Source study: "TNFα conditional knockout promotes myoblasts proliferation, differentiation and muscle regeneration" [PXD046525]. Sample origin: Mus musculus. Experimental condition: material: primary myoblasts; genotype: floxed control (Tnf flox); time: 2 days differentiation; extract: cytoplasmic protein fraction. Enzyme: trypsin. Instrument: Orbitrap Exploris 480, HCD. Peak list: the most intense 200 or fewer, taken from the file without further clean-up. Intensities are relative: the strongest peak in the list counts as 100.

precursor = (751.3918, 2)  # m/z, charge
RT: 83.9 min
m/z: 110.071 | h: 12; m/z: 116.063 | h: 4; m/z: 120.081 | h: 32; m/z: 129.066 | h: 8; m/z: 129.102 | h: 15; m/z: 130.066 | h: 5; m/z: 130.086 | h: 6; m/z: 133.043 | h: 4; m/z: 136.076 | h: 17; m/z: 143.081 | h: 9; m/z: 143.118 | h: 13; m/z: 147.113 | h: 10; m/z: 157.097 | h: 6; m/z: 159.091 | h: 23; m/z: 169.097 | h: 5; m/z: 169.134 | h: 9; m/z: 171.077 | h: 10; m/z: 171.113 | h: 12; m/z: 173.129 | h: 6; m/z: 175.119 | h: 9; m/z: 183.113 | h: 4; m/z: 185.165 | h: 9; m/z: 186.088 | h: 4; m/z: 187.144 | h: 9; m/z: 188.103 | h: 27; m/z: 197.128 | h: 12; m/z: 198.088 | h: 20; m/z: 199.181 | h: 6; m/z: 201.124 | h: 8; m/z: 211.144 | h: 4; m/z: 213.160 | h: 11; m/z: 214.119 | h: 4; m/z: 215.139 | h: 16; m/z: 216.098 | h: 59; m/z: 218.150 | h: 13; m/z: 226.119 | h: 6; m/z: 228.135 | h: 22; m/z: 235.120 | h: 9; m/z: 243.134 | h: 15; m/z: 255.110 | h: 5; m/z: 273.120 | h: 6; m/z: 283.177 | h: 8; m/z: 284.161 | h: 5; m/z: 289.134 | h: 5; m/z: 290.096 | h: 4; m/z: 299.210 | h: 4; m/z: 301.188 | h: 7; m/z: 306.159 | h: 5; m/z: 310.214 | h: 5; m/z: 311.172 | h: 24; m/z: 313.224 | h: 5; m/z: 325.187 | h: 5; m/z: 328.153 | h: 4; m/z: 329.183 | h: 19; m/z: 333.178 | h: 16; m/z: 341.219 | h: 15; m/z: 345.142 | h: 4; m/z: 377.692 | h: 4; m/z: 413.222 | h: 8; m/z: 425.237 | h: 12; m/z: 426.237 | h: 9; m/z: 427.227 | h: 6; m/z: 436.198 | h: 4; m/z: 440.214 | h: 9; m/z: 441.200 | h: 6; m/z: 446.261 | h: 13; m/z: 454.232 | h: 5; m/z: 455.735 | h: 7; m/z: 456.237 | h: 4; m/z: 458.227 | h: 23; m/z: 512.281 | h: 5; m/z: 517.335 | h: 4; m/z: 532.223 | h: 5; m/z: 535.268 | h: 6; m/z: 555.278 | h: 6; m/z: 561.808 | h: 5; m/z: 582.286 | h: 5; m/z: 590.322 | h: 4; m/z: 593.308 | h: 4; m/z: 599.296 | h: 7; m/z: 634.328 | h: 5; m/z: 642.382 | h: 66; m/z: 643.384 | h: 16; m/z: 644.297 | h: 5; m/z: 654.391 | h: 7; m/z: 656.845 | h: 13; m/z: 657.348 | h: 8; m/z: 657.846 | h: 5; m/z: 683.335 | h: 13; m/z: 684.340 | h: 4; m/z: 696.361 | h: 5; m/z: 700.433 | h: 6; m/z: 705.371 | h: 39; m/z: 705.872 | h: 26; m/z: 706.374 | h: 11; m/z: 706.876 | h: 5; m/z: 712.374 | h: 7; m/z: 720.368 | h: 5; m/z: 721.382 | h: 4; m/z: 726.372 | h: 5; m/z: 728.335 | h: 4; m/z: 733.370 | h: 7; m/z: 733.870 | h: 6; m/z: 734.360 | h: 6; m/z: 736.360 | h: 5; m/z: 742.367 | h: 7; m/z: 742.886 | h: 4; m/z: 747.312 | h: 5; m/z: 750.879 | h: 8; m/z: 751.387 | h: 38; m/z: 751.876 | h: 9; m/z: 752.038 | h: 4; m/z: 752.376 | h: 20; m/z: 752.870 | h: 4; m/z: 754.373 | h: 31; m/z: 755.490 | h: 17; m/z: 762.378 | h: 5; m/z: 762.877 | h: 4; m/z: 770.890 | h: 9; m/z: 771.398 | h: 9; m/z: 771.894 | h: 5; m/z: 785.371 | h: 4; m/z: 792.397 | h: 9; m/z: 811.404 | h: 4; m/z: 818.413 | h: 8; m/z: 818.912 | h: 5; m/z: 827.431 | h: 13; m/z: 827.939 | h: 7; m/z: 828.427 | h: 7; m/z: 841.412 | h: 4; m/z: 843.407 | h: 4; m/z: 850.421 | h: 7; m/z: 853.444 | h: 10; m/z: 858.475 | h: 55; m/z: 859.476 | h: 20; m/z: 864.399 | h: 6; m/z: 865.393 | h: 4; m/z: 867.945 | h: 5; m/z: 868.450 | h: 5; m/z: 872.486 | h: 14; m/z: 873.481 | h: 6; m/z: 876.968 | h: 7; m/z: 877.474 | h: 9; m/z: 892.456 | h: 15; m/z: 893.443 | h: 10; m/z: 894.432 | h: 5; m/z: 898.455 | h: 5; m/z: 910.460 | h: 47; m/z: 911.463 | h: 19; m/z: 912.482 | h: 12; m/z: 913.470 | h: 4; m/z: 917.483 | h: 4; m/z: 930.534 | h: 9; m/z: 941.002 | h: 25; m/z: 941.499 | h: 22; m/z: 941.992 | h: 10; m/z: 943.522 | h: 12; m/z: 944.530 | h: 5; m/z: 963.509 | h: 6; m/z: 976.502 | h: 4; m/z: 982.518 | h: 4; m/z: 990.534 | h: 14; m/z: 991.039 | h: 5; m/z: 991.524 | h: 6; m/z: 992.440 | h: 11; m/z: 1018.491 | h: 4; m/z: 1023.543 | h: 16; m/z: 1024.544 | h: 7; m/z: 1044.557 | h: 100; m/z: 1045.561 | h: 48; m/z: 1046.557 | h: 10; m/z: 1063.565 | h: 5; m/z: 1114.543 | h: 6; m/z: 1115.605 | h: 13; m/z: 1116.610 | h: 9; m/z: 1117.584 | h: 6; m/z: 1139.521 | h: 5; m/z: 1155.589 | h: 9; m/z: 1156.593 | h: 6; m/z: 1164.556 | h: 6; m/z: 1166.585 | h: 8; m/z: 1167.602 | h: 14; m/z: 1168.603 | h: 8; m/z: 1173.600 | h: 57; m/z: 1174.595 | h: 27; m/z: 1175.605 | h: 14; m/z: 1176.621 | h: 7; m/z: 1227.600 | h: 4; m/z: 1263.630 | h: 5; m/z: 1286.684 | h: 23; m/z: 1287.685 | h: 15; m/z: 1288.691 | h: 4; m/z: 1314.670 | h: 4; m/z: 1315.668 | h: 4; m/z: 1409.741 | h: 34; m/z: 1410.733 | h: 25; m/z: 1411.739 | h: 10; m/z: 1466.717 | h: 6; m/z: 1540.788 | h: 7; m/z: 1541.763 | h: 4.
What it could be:
1) NTLEWCLPVIDAK - 99%
PTMs: none | Calculated mass: 1500.7647 Da | Matched intensity: 38% | Cleavages seen: 10 of 12 | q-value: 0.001 | Protein match: Coatomer subunit delta (Arcn1, Q5XJY5) | Residues the ladder does not order: N1-T2, P8-V9
Marked peaks: 129.10 (y1-H2O); 130.09 (y1-NH3); 147.11 (y1); 159.09 (Imm-W); 188.10 (a2); 198.09 (b2-H2O); 201.12 (y2-NH3); 216.10 (b2); 218.15 (y2); 301.19 (a3); 310.21 (int(LPV)); 311.17 (b3-H2O); 329.18 (b3); 333.18 (y3); 413.22 (int(CLPV)); 425.24 (int(PVID)); 440.21 (b4-H2O); 441.20 (b4-NH3); 446.26 (y4); 458.23 (b4); 532.22 (int(LEWC)); 642.38 (y6); 643.38 (y6 isotope); 747.31 (b6); 751.39 (precursor 2+); 858.48 (y8); 859.48 (y8 isotope); 1044.56 (y9); 1045.56 (y9 isotope); 1046.56 (y9 2nd isotope); 1155.59 (y10-H2O); 1156.59 (y10-H2O isotope); 1173.60 (y10); 1174.60 (y10 isotope); 1175.61 (y10 2nd isotope); 1286.68 (y11); 1287.69 (y11 isotope); 1288.69 (y11 2nd isotope)